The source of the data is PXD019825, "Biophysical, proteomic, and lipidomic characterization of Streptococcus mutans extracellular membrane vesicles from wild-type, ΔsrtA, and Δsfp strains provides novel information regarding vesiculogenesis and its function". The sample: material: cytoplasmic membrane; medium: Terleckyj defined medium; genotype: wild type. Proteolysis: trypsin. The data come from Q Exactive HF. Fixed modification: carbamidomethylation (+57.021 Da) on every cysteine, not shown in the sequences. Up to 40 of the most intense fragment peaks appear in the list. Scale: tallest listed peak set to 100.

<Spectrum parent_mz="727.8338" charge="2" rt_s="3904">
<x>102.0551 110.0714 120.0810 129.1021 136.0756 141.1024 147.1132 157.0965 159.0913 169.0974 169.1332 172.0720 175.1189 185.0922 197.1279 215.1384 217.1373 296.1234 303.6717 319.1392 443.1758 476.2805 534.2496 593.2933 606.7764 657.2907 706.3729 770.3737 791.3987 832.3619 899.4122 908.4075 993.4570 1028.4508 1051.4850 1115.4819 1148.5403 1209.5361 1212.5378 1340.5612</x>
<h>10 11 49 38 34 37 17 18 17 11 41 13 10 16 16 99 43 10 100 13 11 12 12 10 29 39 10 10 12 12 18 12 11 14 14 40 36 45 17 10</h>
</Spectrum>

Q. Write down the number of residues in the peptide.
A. 12 residues.

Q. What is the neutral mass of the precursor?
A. 1453.653 Da, where the mass equals 2 times (m/z − 1.00728).

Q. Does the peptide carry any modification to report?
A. Yes, namely oxidation on M10.

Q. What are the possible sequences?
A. EIPSEELFEM(ox)SK (good, 90%)

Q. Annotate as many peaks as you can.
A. 147.1132 y1, 657.2907 y5, 770.3737 y6, 899.4122 y7, 1028.4508 y8, 1115.4819 y9, 1212.5378 y10, 606.7764 y10 2+, 129.1021 y1-H2O, 593.2933 y5-CH4SO, 706.3729 y6-CH4SO, 1051.4850 y9-CH4SO, 1148.5403 y10-CH4SO, 102.0551 a1, 215.1384 a2, 443.1758 int. PSEE, 120.0810 immonium F

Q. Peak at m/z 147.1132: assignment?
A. m/z: 147.1132 | Ion: y1 | Description: the last residue (K), charge 1+